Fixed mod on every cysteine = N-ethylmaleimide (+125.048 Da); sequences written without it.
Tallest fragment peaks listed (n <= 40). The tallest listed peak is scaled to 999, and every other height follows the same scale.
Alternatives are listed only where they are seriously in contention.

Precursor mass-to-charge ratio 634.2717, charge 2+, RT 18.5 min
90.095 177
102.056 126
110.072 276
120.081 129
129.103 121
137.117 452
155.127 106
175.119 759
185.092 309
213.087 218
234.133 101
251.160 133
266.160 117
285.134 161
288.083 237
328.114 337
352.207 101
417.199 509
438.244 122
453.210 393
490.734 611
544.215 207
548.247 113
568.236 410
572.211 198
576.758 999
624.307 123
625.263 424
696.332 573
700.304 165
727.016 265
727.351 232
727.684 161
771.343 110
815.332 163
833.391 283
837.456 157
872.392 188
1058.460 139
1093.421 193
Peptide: DGDFHKDYDR
Estimated probability: 99%
Close rivals: nothing close
Elemental formula: C54H74N16O20
Calculated monoisotopic mass: 1266.5265 Da
Matched intensity: 65%
Bonds covered: 8 of 9
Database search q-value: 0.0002
Annotated peaks:
90.095 177 ?
102.056 126 ?
110.072 276 imm. H
120.081 129 imm. F
129.103 121 ?
137.117 452 ?
155.127 106 ?
175.119 759 y1
185.092 309 ?
213.087 218 ?
234.133 101 ?
251.160 133 ?
266.160 117 int(HK)
285.134 161 int(FH)
288.083 237 b3
328.114 337 ?
352.207 101 ?
417.199 509 y6^2+
438.244 122 ?
453.210 393 y3
490.734 611 y7^2+
544.215 207 a5
548.247 113 y8^2+
568.236 410 y4
572.211 198 b5
576.758 999 y9^2+
624.307 123 ?
625.263 424 precursor-H2O^2+
696.332 573 y5
700.304 165 b6
727.016 265 ?
727.351 232 ?
727.684 161 ?
771.343 110 ?
815.332 163 b7
833.391 283 y6
837.456 157 ?
872.392 188 ?
1058.460 139 ?
1093.421 193 b9

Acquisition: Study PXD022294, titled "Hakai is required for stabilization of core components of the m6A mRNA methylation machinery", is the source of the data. The sample derives from Drosophila melanogaster. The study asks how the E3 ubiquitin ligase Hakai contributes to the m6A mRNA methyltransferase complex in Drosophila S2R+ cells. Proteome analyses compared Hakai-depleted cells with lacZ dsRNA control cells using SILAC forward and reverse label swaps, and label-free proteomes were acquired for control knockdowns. Protein digestion was performed with trypsin. The peptide ions were fragmented by HCD; the mass spectrometer was Q Exactive Plus.